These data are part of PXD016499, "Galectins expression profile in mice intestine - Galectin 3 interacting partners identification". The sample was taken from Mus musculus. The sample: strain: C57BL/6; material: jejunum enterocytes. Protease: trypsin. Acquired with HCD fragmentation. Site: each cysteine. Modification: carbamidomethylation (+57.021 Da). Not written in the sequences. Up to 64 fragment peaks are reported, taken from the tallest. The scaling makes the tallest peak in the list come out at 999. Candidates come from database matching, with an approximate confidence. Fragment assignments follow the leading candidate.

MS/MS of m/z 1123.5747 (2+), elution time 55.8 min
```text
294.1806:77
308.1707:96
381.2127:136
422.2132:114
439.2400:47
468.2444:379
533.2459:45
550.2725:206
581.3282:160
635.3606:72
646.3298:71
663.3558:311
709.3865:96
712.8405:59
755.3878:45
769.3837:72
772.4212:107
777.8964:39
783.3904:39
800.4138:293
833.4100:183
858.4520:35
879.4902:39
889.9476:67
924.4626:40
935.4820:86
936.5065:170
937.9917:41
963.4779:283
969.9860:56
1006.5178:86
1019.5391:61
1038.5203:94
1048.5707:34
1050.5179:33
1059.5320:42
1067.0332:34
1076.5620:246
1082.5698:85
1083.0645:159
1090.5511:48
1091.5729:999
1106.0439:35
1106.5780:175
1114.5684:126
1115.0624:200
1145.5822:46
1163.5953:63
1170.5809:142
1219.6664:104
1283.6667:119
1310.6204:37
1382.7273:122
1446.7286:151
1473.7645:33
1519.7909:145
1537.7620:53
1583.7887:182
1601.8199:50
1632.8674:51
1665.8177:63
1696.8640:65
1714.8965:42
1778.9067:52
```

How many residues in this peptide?
Residues: 20.

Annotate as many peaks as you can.
294.1806: y2+, 381.2127: y3+, 468.2444: y4+, 581.3282: y5+, 709.3865: y6+, 879.4902: y8+, 936.5065: y9+, 1170.5809: y11+, 1283.6667: y12+, 1446.7286: y13+, 1583.7887: y14+, 1696.8640: y15+, 969.9860: y17++, 1038.5203: y18++, 1067.0332: y19++, 308.1707: b3+, 422.2132: b4+, 550.2725: b5+, 663.3558: b6+, 800.4138: b7+, 963.4779: b8+, 1076.5620: b9+, 1163.5953: b10+, 1310.6204: b11+, 712.8405: b13++, 1537.7620: b14+, 769.3837: b14++, 1665.8177: b15+, 833.4100: b15++, 1778.9067: b16+, 889.9476: b16++, 1050.5179: b19++, 1106.5780: y11-CH4SO+, 1219.6664: y12-CH4SO+, 1382.7273: y13-CH4SO+, 1519.7909: y14-CH4SO+, 1632.8674: y15-CH4SO+, 937.9917: y17-CH4SO++, 1006.5178: y18-CH4SO++, 533.2459: b5-NH3+, 646.3298: b6-NH3+, 783.3904: b7-NH3+, 1059.5320: b9-NH3+, 1145.5822: b10-H2O+, 1473.7645: b14-CH4SO+, 1601.8199: b15-CH4SO+, 1714.8965: b16-CH4SO+, 924.4626: b17-H2O++, 635.3606: a6+, 772.4212: a7+, 935.4820: a8+, 1048.5707: a9+, 1091.5729: precursor-CH4SO++, 1114.5684: precursor-H2O++, 1115.0624: precursor-NH3++

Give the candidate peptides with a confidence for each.
LGHNQLHYLSM(ox)GGLQISSFK 99%